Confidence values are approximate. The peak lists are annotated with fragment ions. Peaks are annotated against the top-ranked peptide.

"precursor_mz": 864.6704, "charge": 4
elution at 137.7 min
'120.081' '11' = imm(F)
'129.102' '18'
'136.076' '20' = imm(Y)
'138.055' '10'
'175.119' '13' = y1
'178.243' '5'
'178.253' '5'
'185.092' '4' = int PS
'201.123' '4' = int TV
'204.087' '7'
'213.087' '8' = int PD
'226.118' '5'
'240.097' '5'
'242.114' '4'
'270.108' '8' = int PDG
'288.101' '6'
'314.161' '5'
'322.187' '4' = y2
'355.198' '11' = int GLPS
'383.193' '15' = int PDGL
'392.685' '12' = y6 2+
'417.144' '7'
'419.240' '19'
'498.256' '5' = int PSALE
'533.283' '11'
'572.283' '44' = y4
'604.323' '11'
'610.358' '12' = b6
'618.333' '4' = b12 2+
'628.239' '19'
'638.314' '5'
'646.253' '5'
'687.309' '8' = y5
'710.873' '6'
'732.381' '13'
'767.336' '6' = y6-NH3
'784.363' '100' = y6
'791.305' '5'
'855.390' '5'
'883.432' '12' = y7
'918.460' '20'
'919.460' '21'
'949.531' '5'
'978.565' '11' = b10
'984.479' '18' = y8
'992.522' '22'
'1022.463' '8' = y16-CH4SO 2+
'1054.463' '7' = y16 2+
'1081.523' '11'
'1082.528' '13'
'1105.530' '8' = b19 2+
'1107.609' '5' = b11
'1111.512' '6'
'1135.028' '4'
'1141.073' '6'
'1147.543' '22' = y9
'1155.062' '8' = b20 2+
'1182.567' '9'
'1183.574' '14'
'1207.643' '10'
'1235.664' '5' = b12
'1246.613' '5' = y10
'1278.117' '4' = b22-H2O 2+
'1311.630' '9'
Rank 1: KVPDGLPSALEQLYM(+15.99)EH(+57.02)NNVYTVPDSYFR (0.65); alternatively KVPDGLPSALEQLYM(+15.99)E(+57.02)HNNVYTVPDSYFR (0.10)
The doubt is over which residue is modified.
Observed mass: 3454.652 Da

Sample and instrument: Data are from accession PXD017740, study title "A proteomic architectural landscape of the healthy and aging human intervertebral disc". The specimen is from Homo sapiens. The sample: material: intervertebral disc; extract: 4M guanidine hydrochloride extract, tryptic peptides; fraction: high pH reversed-phase fraction 2. The peptides come from proteins digested with trypsin. Instrument: Orbitrap Fusion Lumos, HCD.